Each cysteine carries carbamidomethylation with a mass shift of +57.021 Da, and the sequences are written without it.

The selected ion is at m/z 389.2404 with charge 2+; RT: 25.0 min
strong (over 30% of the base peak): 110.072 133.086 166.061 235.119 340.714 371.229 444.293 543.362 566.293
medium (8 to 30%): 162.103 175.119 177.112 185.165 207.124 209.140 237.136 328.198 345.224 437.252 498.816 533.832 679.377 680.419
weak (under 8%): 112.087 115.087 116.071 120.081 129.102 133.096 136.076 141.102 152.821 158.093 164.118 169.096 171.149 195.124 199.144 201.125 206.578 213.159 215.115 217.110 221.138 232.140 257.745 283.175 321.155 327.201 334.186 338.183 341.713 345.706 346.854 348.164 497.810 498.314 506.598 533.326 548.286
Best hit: PHVVLGR (0.99)
Modifications: none | Formula: C35H60N12O8 | Calculated monoisotopic mass: 776.4657 Da | Matched intensity: 59% | From protein: Oxidative stress-induced growth inhibitor 1 (OSGIN1, Q9UJX0) | Residues: 118-124 | Protein's organism: Homo sapiens | Order taken from the database: none
Peak identities: 110.072 (immonium H) | 112.087 (immonium R-NH3) | 158.093 (y1-NH3) | 171.149 (VV-CO internal) | 175.119 (y1) | 185.165 (VL-CO internal) | 199.144 (VV internal) | 207.124 (a2) | 209.140 (HV-CO internal) | 213.159 (VL internal) | 215.115 (y2-NH3) | 217.110 (b2-H2O) | 232.140 (y2) | 235.119 (b2) | 237.136 (HV internal) | 328.198 (y3-NH3) | 334.186 (b3) | 340.714 (y6++) | 345.224 (y3) | 444.293 (y4) | 543.362 (y5) | 680.419 (y6)

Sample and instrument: Taxonomy: Homo sapiens. These are HCD spectra.